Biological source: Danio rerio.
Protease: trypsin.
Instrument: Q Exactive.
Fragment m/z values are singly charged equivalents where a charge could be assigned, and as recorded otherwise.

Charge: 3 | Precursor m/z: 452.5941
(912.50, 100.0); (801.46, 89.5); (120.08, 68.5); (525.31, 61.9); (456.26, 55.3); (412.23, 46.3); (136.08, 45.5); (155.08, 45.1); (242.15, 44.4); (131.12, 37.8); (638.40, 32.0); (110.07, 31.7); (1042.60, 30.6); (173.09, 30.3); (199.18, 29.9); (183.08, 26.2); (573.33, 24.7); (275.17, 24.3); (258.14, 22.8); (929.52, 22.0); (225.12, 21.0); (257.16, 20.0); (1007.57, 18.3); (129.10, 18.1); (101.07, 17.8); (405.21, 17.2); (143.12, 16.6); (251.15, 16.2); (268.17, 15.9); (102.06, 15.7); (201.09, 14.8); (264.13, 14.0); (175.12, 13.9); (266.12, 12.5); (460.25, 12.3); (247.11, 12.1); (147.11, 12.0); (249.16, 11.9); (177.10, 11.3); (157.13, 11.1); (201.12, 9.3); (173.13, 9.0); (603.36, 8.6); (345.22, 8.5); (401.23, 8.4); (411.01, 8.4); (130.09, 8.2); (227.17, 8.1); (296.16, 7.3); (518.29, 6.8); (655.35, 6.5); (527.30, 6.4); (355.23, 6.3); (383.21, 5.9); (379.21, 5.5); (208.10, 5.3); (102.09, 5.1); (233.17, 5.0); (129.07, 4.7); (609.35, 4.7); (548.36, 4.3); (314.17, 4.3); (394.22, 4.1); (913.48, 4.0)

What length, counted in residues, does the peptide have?
11 residues long.

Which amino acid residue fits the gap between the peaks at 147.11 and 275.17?
The residue mass of glutamine (Q) is 128.06, which matches the gap of 128.06.

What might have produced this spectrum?
EAILQYILHQK
Est. probability: 99%

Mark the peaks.
y7-NH3 (912.50); y6 (801.46); y4 (525.31); y3 (412.23); imm. Y (136.08); int. LQ (242.15); y5 (638.40); imm. H (110.07); y8 (1042.60); a2 (173.09); int. IL-CO (199.18); b2-H2O (183.08); y2 (275.17); y2-NH3 (258.14); y7 (929.52); y2-H2O (257.16); y1-H2O (129.10); imm. Q (101.07); int. LQY (405.21); int. LH (251.15); a1 (102.06); b2 (201.09); int. HQ (266.12); y1 (147.11); y6(2+) (401.23); y1-NH3 (130.09); int. IL (227.17); b3-H2O (296.16); int. YILH (527.30); int. ILQ (355.23); int. LHQ (379.21); b3 (314.17); y3-H2O (394.22)

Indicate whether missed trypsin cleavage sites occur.
No missed cleavages.